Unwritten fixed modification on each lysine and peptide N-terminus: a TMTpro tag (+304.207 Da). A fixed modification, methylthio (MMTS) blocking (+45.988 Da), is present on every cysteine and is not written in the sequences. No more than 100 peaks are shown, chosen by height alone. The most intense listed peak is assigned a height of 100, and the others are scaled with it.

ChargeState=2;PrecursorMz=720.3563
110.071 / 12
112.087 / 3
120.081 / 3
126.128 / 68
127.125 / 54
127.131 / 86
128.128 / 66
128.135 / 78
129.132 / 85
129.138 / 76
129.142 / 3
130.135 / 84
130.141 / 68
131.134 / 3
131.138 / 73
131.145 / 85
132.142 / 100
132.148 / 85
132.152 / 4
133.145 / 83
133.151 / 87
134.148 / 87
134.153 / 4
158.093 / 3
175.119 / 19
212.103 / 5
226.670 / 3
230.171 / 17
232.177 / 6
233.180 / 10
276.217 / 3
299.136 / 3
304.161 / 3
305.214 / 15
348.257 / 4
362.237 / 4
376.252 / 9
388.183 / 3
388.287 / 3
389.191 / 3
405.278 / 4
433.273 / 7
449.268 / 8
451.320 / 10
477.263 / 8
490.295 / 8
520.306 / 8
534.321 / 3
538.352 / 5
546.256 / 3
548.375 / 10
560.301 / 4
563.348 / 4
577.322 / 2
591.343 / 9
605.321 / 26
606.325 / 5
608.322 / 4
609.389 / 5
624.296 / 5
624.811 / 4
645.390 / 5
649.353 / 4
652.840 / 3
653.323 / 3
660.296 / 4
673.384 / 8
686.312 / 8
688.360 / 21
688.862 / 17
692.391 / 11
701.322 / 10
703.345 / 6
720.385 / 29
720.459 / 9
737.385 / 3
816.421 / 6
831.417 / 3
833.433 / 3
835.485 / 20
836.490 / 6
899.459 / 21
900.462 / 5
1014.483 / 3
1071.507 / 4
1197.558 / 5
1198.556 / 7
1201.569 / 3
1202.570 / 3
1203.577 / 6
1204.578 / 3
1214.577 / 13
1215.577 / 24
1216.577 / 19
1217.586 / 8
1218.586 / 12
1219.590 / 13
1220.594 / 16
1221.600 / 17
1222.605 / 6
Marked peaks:
mz,ion
132.142,reporter ion
133.151,reporter ion
134.148,reporter ion
127.131,reporter ion
129.132,reporter ion
131.145,reporter ion
132.148,reporter ion
130.135,reporter ion
133.145,reporter ion
128.135,reporter ion
129.138,reporter ion
131.138,reporter ion
130.141,reporter ion
126.128,reporter ion
128.128,reporter ion
127.125,reporter ion
688.360,precursor-64^2+
899.459,y8-64
175.119,y1
688.862,precursor-64^2+ isotope
305.214,whole tag
686.312,y6-17
477.263,b2
449.268,a2
673.384,b4-64
703.345,y6
816.421,y7
624.296,b3
900.462,y8-64 isotope
134.153,reporter ion
560.301,b3-64
132.152,reporter ion
362.237,b1
737.385,b4
131.134,reporter ion
129.142,reporter ion
112.087,imm R-17
1014.483,y9-64
388.183,y3-17
158.093,y1-17
304.161,y2
Leading candidate: GDM(ox)LPNSTER
Certainty: moderate
Measured neutral mass: 1438.698 Da

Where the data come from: The origin of the sample is Homo sapiens. Conditions of this sample: strain: LNCaP; material: nuclear lysate. The protease here was trypsin. Instrument: Orbitrap Exploris 480, HCD.